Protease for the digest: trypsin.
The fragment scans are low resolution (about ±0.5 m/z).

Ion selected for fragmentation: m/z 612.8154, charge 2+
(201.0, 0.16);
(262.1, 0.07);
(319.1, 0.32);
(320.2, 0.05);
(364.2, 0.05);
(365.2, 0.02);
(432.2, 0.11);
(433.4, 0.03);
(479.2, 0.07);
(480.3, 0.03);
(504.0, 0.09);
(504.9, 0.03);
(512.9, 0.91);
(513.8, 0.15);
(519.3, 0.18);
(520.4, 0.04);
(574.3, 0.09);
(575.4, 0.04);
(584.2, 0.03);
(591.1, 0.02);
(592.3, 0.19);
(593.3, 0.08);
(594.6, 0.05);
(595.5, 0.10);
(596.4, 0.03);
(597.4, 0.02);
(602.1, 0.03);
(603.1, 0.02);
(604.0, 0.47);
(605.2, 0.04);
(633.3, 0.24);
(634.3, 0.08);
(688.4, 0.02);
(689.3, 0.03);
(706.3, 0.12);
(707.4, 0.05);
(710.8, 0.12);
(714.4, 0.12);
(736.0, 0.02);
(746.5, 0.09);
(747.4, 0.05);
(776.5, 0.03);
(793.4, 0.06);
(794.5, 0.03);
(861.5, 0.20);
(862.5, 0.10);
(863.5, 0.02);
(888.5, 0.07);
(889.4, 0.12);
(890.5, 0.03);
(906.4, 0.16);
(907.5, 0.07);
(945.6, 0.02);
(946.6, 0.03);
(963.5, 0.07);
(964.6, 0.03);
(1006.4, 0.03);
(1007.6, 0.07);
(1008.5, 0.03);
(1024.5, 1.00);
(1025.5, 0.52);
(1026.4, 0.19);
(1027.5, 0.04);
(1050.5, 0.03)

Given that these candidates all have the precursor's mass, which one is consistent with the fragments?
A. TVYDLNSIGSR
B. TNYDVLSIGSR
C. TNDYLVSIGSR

A, peptide TVYDLNSIGSR. b and y ion matches: 18 for A, 11 for B and 10 for C.

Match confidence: 99%
Peak labels:
y9	1024.5
y9^2+	512.9
y9 M+1	1025.5
precursor-18^2+	604.0
y3	319.1
y6	633.3
y8	861.5
b5	592.3
y5	519.3
b2	201.0
b8	906.4
b6	706.3
b8-17	889.4
y4	432.2
y8 M+1	862.5
y7	746.5
b5-18	574.3
y6 M+1	634.3
b5 M+1	593.3
b4	479.2
b9	963.5
b8-18	888.5
y2	262.1
y9-17	1007.6
b8 M+1	907.5
b7	793.4
b3	364.2
y7 M+1	747.4
b6 M+1	707.4
y5 M+1	520.4
b5-18 M+1	575.4
b6-17	689.3
b8-17 M+1	890.5
b7 M+1	794.5
y4 M+1	433.4
b9 M+1	964.6
b4 M+1	480.3
y9-18	1006.4
b10	1050.5
y9-17 M+1	1008.5
b6-18	688.4